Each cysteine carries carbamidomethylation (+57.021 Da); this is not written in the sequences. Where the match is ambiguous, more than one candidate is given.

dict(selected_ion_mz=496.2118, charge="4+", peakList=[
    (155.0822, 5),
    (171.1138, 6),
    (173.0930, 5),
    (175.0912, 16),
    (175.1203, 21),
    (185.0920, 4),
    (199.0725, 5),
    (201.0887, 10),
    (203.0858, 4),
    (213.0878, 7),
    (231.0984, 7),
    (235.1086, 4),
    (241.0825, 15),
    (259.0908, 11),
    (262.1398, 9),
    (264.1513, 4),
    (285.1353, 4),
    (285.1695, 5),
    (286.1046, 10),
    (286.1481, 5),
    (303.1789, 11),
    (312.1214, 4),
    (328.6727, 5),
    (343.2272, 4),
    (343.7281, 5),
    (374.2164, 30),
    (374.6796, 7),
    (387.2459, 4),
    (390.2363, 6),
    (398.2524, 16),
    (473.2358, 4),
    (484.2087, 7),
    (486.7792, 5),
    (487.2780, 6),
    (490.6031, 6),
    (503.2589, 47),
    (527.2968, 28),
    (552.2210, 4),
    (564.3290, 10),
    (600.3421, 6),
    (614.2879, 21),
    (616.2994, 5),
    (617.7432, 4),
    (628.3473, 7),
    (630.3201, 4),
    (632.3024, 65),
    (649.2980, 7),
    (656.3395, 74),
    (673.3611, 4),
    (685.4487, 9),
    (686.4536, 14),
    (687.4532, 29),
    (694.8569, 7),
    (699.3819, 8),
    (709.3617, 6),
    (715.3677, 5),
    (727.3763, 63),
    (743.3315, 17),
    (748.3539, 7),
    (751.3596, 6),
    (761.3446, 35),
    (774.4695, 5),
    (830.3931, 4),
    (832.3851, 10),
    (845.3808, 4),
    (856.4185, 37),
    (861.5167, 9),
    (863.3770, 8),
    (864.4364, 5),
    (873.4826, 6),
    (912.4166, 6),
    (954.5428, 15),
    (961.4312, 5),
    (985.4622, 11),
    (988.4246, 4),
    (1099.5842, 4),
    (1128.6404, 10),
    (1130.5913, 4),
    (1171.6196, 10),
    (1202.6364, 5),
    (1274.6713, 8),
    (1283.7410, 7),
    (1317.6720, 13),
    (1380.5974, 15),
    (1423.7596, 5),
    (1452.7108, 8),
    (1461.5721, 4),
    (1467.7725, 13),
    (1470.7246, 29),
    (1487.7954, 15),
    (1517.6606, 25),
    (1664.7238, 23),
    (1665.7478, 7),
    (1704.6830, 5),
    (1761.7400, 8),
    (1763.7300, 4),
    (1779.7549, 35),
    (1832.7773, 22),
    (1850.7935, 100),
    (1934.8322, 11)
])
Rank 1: MADFHKEEMDDQDKDK, probability 99%
Modified residues: none | Chemical formula: C81H124N22O32S2 | Intensity explained: 23% | Bonds covered: 10 of 15 | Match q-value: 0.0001 | Protein: Thyroid hormone receptor-associated protein 3 (THRAP3, Q9Y2W1) | Residues: 422-437 | Measured neutral mass: 1980.818 Da | Order not shown by the fragments: K6-E8, D11-D13, D15-K16
Peaks accounted for: 1850.7935 y15, 1779.7549 y14, 1517.6606 y12, 1664.7238 y13, 1832.7773 y15-H2O, 175.0912 a2, 1380.5974 y11, 262.1398 y2, 863.3770 y7, 1761.7400 y14-H2O, 374.6796 y6++, 748.3539 y6, 390.2363 y3, 616.2994 y5-NH3, 988.4246 b8, 617.7432 b10++, 203.0858 b2

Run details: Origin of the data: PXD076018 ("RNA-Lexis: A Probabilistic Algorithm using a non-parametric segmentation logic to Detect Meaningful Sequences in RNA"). The sample originates from Homo sapiens. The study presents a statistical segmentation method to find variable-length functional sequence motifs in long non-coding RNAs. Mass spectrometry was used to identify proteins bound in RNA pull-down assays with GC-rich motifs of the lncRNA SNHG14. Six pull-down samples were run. Digestion protease: trypsin. Tandem mass spectra were obtained on Orbitrap Exploris 480. The peak lists were processed by MaxQuant, which moves fragments of known charge to their 1+ m/z.